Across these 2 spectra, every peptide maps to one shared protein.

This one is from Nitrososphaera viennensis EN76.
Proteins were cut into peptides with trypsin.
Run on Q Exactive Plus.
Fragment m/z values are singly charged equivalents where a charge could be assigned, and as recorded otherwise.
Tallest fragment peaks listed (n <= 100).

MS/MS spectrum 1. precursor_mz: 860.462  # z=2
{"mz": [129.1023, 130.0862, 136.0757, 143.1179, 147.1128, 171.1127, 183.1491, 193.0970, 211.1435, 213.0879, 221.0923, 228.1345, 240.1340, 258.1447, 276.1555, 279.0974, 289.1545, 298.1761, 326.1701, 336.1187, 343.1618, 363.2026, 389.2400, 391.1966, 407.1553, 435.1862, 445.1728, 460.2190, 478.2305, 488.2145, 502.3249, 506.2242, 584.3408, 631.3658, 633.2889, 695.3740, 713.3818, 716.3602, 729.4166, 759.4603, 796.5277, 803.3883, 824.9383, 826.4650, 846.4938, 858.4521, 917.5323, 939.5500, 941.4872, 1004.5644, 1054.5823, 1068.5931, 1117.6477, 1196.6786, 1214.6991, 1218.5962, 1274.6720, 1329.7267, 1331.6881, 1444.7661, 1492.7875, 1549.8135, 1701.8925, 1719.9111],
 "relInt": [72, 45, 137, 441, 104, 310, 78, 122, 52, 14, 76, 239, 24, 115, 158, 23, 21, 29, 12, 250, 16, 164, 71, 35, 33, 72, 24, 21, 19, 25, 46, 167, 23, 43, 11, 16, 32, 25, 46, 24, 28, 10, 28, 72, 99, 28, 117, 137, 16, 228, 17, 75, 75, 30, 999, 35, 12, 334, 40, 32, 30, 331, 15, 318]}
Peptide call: AVGYDPLSASKELIEK
Est. probability: 99%
Interpreted peaks: y1-H2O at 129.1023; y1-NH3 at 130.0862; immonium Y at 136.0757; a2 at 143.1179; y1 at 147.1128; b2 at 171.1127; internal PL-CO at 183.1491; internal GY-CO at 193.0970; internal PL at 211.1435; internal DP at 213.0879; internal GY at 221.0923; b3 at 228.1345; y2-H2O at 258.1447; y2 at 276.1555; internal YD at 279.0974; internal PLS at 298.1761; internal DPL at 326.1701; internal GYD at 336.1187; a4 at 363.2026; y3 at 389.2400; b4 at 391.1966; internal VGYD at 435.1862; a5 at 478.2305; b5-H2O at 488.2145; y4 at 502.3249; b5 at 506.2242; internal PLSASK at 584.3408; y5 at 631.3658; b7 at 716.3602; y6 at 759.4603; b8 at 803.3883; y15^2 at 824.9383; y7 at 846.4938; y8 at 917.5323; y9 at 1004.5644; y10 at 1117.6477; y11-H2O at 1196.6786; y11 at 1214.6991; b12 at 1218.5962; y12 at 1329.7267; b13 at 1331.6881; b14 at 1444.7661; y13 at 1492.7875; y14 at 1549.8135; prec at 1719.9111

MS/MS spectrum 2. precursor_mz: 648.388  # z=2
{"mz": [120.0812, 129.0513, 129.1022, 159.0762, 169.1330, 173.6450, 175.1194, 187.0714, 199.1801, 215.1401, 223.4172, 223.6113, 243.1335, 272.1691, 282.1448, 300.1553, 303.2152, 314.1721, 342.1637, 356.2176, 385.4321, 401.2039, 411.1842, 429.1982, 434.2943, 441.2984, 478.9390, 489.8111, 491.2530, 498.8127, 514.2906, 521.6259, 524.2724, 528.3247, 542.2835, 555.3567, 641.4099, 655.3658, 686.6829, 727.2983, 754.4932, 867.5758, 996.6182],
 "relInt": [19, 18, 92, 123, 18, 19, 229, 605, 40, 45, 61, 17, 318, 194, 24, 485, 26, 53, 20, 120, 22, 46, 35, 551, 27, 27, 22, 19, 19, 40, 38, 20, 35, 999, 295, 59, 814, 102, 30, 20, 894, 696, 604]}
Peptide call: DALELILPQKR
Est. probability: 99%
Interpreted peaks: a2 at 159.0762; y1 at 175.1194; b2 at 187.0714; internal LE-CO at 215.1401; internal LE at 243.1335; b3-H2O at 282.1448; b3 at 300.1553; y2 at 303.2152; internal ALE at 314.1721; internal LEL at 356.2176; a4 at 401.2039; b4-H2O at 411.1842; b4 at 429.1982; y7^2 at 434.2943; y8-H2O^2 at 489.8111; y8^2 at 498.8127; a5 at 514.2906; b5-H2O at 524.2724; y4 at 528.3247; b5 at 542.2835; y9^2 at 555.3567; y5 at 641.4099; b6 at 655.3658; y6 at 754.4932; y7 at 867.5758; y8 at 996.6182

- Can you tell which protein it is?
  Putative inosine-5'-monophosphate dehydrogenase (NVIE_023640, A0A060HJ75).

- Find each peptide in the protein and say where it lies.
  DALELILPQKR (222-232), AVGYDPLSASKELIEK (301-316).

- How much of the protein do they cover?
  8% of the sequence (27 out of 345 residues).